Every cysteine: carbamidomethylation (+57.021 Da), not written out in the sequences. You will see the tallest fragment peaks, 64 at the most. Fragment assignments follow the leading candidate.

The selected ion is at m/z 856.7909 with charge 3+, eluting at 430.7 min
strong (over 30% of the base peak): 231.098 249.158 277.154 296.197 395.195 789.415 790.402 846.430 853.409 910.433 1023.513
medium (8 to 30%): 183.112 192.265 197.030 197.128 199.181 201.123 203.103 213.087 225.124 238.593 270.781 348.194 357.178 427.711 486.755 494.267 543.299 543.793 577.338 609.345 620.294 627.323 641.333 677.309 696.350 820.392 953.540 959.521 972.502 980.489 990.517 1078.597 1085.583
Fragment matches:
y3 +M(ox)TK 395.195
y4 +V 494.267
y5 +F 641.333
y7 +PD 853.409
y8 +G 910.433
y9 +I 1023.513
b2 +IY 277.154
b5 +IDD 620.294
b6 +G 677.309
b7 +L 790.402
b9 +IS 990.517
y7-CH4SO 789.415
y8-CH4SO 846.430
y9-CH4SO 959.521
b9-H2O 972.502
b10-H2O 1085.583
a2 249.158
IS-H2O internal 183.112
IS internal 201.123
TE-CO internal 203.103
PD internal 213.087
TE internal 231.098
Ranked matches: {"IYIDDGLISLLVTEIGPDFVM(ox)TK": "high, 99%"}
Modifications: oxidation on M21 | Elemental formula: C118H190N24O37S | Calculated monoisotopic mass: 2567.3444 Da | Matched intensity: 75%

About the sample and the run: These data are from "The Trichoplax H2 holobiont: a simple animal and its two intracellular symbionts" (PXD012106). Derived from Trichoplax sp. H2. Experimental condition: material: whole animals. enzyme=trypsin. Fragmentation by HCD; spectra measured on Q Exactive.